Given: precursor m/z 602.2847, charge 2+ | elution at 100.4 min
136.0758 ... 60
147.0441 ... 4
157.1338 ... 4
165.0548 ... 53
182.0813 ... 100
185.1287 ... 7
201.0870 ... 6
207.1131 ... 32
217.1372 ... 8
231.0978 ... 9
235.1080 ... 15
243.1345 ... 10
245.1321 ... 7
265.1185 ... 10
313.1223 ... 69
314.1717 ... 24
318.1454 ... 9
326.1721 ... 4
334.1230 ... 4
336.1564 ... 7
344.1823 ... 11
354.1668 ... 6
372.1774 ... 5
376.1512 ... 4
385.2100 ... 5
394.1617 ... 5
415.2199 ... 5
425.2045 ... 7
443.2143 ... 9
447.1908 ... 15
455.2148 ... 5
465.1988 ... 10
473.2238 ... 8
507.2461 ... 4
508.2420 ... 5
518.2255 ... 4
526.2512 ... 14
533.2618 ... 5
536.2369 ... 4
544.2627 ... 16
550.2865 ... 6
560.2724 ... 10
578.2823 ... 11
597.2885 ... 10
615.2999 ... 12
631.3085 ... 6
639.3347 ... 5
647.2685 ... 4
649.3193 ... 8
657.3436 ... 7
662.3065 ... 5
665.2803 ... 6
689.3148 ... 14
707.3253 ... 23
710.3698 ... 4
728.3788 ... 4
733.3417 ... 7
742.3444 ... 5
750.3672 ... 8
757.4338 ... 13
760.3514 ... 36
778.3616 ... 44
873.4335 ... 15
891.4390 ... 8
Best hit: AYTELEAIMY - high, 99%
Modified residues: none; Monoisotopic mass: 1202.5529 Da; Error: +1.6 ppm; From protein: Peroxisomal multifunctional enzyme type 2 (HSD17B4, P51659); Organism: Homo sapiens
Peak annotations: 136.0758 (imm Y) | 157.1338 (int(AI-CO)) | 182.0813 (y1+) | 185.1287 (int(AI)) | 201.0870 (int(EA)) | 207.1131 (a2+) | 217.1372 (int(IM-CO)) | 231.0978 (int(TE)) | 235.1080 (b2+) | 243.1345 (int(EL)) | 245.1321 (int(IM)) | 265.1185 (int(YT)) | 313.1223 (y2+) | 314.1717 (int(LEA)) | 318.1454 (b3-H2O+) | 326.1721 (int(TEL-H2O)) | 336.1564 (b3+) | 344.1823 (int(TEL)) | 354.1668 (int(ELE-H2O)) | 372.1774 (int(ELE)) | 376.1512 (int(YTE-H2O)) | 394.1617 (int(YTE)) | 443.2143 (int(ELEA)) | 447.1908 (b4-H2O+) | 465.1988 (b4+) | 473.2238 (int(TELE)) | 507.2461 (int(YTEL)) | 550.2865 (a5+) | 560.2724 (b5-H2O+) | 578.2823 (b5+) | 689.3148 (b6-H2O+) | 707.3253 (b6+) | 750.3672 (a7+) | 760.3514 (b7-H2O+) | 778.3616 (b7+) | 873.4335 (b8-H2O+) | 891.4390 (b8+)

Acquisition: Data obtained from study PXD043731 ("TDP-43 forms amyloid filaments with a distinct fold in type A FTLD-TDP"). Sample: Homo sapiens. The peptides result from digestion with chymotrypsin. Acquisition: HCD on Orbitrap Eclipse.